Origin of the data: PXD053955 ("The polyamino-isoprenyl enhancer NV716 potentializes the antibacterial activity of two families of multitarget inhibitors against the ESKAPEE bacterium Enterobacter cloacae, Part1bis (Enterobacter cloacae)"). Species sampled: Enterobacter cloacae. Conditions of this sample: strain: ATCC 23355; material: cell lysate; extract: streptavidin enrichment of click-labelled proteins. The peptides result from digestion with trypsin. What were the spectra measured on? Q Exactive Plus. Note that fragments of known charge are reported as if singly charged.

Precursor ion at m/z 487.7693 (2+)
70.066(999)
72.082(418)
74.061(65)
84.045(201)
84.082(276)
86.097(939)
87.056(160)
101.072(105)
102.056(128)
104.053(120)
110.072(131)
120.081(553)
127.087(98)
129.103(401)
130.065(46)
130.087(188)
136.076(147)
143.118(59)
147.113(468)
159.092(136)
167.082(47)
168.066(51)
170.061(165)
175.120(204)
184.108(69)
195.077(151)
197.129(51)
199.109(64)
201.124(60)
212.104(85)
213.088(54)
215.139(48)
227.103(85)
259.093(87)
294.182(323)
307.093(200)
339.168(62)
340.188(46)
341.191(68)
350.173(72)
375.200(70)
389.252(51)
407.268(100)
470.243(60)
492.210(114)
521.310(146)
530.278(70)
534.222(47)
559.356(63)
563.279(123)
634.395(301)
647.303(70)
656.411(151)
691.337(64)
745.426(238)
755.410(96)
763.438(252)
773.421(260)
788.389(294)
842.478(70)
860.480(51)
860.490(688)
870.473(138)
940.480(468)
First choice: NPELNLFK (secure)
PTMs: none; Elemental formula: C45H71N11O13; Intensity explained: 60%; Bond coverage: 7 of 7; Residues the ladder does not order: none
Matched peaks:
m/z 70.07: immonium P
m/z 86.10: immonium L/I
m/z 860.49: y7
m/z 120.08: immonium F
m/z 147.11: y1
m/z 129.10: y1-H2O
m/z 294.18: y2
m/z 634.40: y5
m/z 84.08: immonium K-NH3
m/z 763.44: y6
m/z 745.43: y6-H2O
m/z 84.05: immonium E-H2O
m/z 130.09: y1-NH3
m/z 87.06: a1
m/z 195.08: b2-NH3
m/z 521.31: y4
m/z 102.06: immonium E
m/z 407.27: y3
m/z 212.10: b2
m/z 227.10: PE internal
m/z 842.48: y7-H2O
m/z 184.11: a2
m/z 199.11: PE-CO internal
m/z 340.19: PEL internal